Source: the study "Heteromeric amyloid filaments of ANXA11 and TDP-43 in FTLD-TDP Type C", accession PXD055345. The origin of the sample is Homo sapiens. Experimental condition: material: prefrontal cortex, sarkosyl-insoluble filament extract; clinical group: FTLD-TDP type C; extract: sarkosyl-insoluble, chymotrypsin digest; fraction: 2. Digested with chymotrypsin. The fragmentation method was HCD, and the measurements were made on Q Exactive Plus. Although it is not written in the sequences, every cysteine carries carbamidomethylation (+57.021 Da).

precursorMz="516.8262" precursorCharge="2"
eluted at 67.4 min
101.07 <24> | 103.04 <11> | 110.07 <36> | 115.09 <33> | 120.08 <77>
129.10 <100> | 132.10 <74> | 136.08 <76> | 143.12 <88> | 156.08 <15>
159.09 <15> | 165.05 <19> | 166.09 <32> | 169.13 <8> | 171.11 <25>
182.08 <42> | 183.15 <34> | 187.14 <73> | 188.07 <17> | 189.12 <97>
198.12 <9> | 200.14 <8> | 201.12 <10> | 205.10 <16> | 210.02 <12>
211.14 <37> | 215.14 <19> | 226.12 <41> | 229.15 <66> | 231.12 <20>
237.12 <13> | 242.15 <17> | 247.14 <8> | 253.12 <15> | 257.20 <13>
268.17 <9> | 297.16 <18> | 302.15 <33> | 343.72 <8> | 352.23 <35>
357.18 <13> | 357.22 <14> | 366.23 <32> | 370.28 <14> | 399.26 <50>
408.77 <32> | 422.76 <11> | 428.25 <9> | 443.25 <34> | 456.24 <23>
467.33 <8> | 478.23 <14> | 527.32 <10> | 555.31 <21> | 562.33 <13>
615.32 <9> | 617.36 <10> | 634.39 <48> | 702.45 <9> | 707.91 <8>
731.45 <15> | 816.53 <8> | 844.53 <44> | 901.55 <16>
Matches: {"KKITYPLGL": 0.99}
PTMs: none; Molecular formula: C50H85N11O12; Precursor error: -0.1 ppm; Explained intensity: 32%; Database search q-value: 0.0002; From protein: MICOS complex subunit MIC27 (APOOL, Q6UXV4); Residues: 136-144; Taxon: Homo sapiens; Residues whose order the peaks leave open: none
Fragment assignments:
| m/z | ion |
|---|---|
| 132.10 | y1 |
| 136.08 | imm. Y |
| 171.11 | y2-H2O |
| 189.12 | y2 |
| 257.20 | b2 |
| 268.17 | internal PLG |
| 357.22 | b6-H2O^2+ |
| 366.23 | b6^2+ |
| 370.28 | b3 |
| 399.26 | y4 |
| 422.76 | b7^2+ |
| 562.33 | y5 |
| 617.36 | b5-NH3 |
| 634.39 | b5 |
| 731.45 | b6 |
| 816.53 | a7 |
| 844.53 | b7 |
| 901.55 | b8 |